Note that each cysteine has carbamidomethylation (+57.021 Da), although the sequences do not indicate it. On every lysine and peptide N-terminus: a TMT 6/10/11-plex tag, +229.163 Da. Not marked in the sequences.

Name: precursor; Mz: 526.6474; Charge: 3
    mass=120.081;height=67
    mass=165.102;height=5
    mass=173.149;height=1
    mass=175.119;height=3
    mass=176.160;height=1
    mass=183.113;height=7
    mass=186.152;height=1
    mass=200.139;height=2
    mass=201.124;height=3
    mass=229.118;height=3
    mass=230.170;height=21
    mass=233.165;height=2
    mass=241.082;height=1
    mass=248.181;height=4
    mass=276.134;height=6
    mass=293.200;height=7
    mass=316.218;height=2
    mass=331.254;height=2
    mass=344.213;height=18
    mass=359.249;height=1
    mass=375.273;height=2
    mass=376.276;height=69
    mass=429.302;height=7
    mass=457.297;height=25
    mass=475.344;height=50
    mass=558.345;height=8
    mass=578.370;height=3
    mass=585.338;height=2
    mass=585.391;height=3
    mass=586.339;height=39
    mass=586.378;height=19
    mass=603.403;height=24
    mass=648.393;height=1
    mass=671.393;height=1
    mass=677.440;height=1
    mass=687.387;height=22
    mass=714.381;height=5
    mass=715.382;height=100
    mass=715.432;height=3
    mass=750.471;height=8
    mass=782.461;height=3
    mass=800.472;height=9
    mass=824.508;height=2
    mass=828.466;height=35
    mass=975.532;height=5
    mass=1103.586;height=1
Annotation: 376.276 (y1), 475.344 (y2), 603.403 (y3), 750.471 (y4), 344.213 (b1), 457.297 (b2), 586.339 (b3), 715.382 (b4), 828.466 (b5), 975.532 (b6), 1103.586 (b7), 359.249 (y1-NH3), 585.391 (y3-H2O), 586.378 (y3-NH3), 316.218 (a1), 429.302 (a2), 558.345 (a3), 687.387 (a4), 800.472 (a5), 276.134 (internal-FQ), 120.081 (immonium F), 230.170 (cleaved tag)
Top hit: NLEELFQVK
How sure: 99%
Modified residues: only the fixed ones
Chemical formula: C67[13C]8H122N14[15N]2O20
Monoisotopic mass: 1576.9230 Da
Intensity explained: 89%
Cleavages seen: 8 of 8
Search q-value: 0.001
Protein: Cingulin-like protein 1 (CGNL1, Q0VF96)
Taxon: Homo sapiens
Precursor neutral mass: 1576.920 Da
Stretches of unproven order: none

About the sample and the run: The analysed material came from Homo sapiens. Recorded for this sample: material: lung tissue; clinical group: never-smoker lung adenocarcinoma without EGFR or ALK alteration; extract: tryptic peptides, high-pH reversed-phase fraction, global proteome; fraction: 13. Peptides were produced with trypsin as the protease. Mass spectrometer: Q Exactive. Fragmentation method: HCD.